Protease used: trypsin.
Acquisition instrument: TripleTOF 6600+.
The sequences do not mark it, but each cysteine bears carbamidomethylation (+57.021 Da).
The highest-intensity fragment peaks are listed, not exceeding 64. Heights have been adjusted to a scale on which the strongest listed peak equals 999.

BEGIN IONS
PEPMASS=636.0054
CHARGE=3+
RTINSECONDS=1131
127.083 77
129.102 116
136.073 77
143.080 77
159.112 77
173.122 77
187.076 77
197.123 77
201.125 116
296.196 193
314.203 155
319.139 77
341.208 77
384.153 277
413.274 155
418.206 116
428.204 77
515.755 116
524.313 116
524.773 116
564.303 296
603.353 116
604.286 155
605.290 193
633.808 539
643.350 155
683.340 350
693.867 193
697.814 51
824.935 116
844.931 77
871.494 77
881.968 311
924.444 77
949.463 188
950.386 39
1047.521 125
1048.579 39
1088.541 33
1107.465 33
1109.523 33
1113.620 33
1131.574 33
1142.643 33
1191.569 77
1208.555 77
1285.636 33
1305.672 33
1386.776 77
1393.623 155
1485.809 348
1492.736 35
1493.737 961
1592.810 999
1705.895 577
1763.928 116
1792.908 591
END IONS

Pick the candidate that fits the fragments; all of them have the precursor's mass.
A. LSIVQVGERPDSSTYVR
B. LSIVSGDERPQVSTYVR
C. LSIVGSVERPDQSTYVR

LSIVQVGERPDSSTYVR, labeled A. b and y ions matched to peaks: 11 for A, 7 for B and 7 for C.

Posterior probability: 99%
Assignments: 924.444 is y8; 605.290 is y10++; 633.808 is y11++; 683.340 is y12++; 1493.737 is y13; 1592.810 is y14; 1705.895 is y15; 1792.908 is y16; 201.125 is b2; 314.203 is b3; 413.274 is b4; 1191.569 is y10-H2O; 844.931 is y15-NH3++; 296.196 is b3-H2O; 524.313 is b5-NH3; 136.073 is immonium Y